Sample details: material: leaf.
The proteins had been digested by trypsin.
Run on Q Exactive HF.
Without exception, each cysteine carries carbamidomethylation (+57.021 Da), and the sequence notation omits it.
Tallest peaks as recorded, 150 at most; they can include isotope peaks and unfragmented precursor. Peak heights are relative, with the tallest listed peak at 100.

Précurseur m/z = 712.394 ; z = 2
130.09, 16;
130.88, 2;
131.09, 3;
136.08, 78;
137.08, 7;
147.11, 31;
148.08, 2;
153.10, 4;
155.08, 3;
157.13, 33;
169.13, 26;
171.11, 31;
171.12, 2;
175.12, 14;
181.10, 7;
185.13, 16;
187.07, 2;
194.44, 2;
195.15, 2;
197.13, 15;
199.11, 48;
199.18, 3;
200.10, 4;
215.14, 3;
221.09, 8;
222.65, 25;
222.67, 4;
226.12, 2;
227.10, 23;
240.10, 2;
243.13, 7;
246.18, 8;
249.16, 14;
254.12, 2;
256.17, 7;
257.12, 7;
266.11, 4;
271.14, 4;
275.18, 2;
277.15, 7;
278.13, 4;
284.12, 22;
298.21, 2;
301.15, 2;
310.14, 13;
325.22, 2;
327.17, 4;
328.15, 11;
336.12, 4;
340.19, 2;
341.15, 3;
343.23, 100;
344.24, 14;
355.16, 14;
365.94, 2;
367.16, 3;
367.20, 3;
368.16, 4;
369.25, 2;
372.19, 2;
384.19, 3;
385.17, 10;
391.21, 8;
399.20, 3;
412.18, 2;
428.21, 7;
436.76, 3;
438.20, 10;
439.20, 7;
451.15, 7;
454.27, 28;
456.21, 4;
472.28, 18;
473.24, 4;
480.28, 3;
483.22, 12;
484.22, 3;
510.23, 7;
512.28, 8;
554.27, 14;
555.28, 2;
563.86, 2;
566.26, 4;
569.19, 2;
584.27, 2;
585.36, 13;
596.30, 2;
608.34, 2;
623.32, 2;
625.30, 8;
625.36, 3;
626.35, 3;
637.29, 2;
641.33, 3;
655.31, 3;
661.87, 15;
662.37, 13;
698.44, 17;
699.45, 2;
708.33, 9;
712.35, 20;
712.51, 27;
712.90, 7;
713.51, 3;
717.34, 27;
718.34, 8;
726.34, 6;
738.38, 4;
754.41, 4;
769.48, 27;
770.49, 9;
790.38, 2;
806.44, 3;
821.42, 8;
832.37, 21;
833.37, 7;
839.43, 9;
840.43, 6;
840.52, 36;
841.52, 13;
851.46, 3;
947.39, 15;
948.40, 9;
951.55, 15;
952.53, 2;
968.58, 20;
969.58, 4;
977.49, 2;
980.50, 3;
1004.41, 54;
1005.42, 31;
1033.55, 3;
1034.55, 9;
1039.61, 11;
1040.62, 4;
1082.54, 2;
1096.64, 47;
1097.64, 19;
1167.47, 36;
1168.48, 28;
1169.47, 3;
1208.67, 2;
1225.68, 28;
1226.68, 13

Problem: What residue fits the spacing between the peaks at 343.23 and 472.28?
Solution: For a gap of 129.05, the match is glutamate (E), with residue mass 129.04.

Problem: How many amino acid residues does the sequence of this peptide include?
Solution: 14 residues.

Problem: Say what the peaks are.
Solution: [(343.23, "y3"), (199.11, "b2"), (1096.64, "y11"), (840.52, "y8"), (157.13, "internal AL-CO"), (147.11, "y1"), (171.11, "a2"), (454.27, "y4-H2O"), (1225.68, "y12"), (769.48, "y7"), (169.13, "internal PV-CO"), (227.10, "internal PE"), (284.12, "internal PEG"), (968.58, "y9"), (1097.64, "y11 isotope"), (472.28, "y4"), (698.44, "y6"), (130.09, "y1-NH3"), (185.13, "internal AL"), (661.87, "y13^2"), (951.55, "y9-NH3"), (197.13, "internal PV"), (344.24, "y3 isotope"), (355.16, "internal PEGA"), (1226.68, "y12 isotope"), (841.52, "y8 isotope"), (662.37, "y13^2 isotope"), (585.36, "y5"), (310.14, "b3-H2O"), (483.22, "internal PEGAQ"), (328.15, "b3"), (1039.61, "y10"), (438.20, "b5-H2O"), (385.17, "b4"), (839.43, "b9"), (770.49, "y7 isotope"), (708.33, "b8-H2O"), (246.18, "y2"), (821.42, "b9-H2O"), (256.17, "internal AAL"), (428.21, "a5"), (181.10, "b2-H2O"), (257.12, "internal GAQ"), (243.13, "internal LE"), (726.34, "b8"), (840.43, "b9 isotope"), (200.10, "internal AQ"), (271.14, "internal AQA"), (456.21, "b5"), (1040.62, "y10 isotope"), (969.58, "y9 isotope"), (566.26, "b6-H2O"), (266.11, "internal PEG-H2O"), (367.16, "b4-H2O"), (484.22, "internal PEGAQ isotope"), (215.14, "internal LE-CO"), (655.31, "b7"), (131.09, "y1-NH3 isotope"), (187.07, "internal EG"), (369.25, "internal AALL"), (637.29, "b7-H2O"), (325.22, "y3-H2O"), (340.19, "internal LEP"), (584.27, "b6"), (699.45, "y6 isotope"), (298.21, "internal ALL")]

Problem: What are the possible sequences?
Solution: TPEGAQAALLEPVK (prob. 0.99)